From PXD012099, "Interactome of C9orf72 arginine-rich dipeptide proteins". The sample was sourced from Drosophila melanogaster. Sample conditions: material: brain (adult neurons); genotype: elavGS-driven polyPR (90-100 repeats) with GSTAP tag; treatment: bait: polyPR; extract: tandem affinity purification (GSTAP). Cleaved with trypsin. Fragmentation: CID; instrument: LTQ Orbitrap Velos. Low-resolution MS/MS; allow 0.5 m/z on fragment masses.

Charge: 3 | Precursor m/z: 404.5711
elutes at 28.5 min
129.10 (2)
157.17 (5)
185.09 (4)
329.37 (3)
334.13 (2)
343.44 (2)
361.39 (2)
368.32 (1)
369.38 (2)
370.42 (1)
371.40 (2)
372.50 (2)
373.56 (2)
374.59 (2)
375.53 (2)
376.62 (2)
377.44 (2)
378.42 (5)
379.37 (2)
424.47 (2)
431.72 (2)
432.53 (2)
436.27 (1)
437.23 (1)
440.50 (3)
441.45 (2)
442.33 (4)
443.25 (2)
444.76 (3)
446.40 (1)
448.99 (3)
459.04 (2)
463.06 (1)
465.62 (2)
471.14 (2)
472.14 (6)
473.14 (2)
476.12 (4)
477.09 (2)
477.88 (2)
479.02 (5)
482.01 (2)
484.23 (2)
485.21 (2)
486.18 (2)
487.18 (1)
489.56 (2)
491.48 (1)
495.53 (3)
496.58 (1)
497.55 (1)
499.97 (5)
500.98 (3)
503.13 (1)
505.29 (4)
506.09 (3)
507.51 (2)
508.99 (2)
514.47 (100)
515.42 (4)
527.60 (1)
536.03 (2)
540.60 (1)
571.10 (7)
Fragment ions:
- 157.17: a2
- 185.09: b2
- 329.37: y6 2+
- 479.02: y8 2+
- 514.47: y9 2+
Match: ALAE(cam)LSKPTPK
P(correct): 35%
Could also be: ALAELSK(cam)PTPK (5%); other (60%)
Observed mass: 1210.691 Da